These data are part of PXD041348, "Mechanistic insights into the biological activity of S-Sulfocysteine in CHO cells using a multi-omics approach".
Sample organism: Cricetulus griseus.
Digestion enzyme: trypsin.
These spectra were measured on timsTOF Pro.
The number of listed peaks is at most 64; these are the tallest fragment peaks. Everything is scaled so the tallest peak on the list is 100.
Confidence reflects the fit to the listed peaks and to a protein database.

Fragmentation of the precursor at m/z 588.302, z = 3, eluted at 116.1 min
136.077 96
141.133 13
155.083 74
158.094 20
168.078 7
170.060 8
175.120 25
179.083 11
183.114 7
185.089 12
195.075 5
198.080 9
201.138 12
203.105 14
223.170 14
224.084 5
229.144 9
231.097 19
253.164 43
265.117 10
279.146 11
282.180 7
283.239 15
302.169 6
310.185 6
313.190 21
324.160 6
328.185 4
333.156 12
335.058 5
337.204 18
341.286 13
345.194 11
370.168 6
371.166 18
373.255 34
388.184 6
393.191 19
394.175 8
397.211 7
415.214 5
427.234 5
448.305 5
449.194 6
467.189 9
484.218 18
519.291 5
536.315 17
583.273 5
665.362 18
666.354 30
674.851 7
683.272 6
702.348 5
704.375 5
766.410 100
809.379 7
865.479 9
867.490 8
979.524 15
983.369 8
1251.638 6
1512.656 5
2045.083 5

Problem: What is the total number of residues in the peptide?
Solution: The peptide has 16 residues.

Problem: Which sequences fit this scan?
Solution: [Acetyl]-ATLSPGSQNVTEYVVR (prob. 0.99)

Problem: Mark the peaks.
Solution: immonium Y (136.077) | y1-NH3 (158.094) | y1 (175.120) | int(TLS) (302.169) | b3 (328.185) | y3 (373.255) | b4-H2O (397.211) | b4 (415.214) | int(PGSQN) (484.218) | y4-NH3 (519.291) | y4 (536.315) | y5 (665.362) | y12^2 (674.851) | y6 (766.410) | y7 (865.479) | y8 (979.524) | y11 (1251.638)

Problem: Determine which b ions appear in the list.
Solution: b3 and b4.